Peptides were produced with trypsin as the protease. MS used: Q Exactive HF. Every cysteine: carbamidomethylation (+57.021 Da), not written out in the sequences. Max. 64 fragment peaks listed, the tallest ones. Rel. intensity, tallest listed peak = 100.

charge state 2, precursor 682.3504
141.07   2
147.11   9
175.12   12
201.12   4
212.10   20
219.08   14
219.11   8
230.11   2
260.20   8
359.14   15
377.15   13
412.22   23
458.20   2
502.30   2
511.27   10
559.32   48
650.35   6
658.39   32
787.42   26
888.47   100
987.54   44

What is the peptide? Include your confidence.
#1 GTAM(+15.99)VTEVGGGQLK (very high, 99%)

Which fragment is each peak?
141.07	b2-H2O
147.11	y1
201.12	internal VT
212.10	b3-H2O
219.08	internal AM(+15.99)
230.11	b3
260.20	y2
359.14	b4-H2O
377.15	b4
412.22	b5-CH4SO
458.20	b5-H2O
502.30	y5
559.32	y6
650.35	p-CH4SO^2+
658.39	y7
787.42	y8
888.47	y9
987.54	y10

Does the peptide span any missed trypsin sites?
Count: 0.

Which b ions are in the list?
b3 and b4.

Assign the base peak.
It is y9 at m/z 888.47: the last 9 residues (TEVGGGQLK), charge 1+.

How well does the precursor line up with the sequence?
The error is +3.6 ppm relative to the theoretical m/z of 682.3479.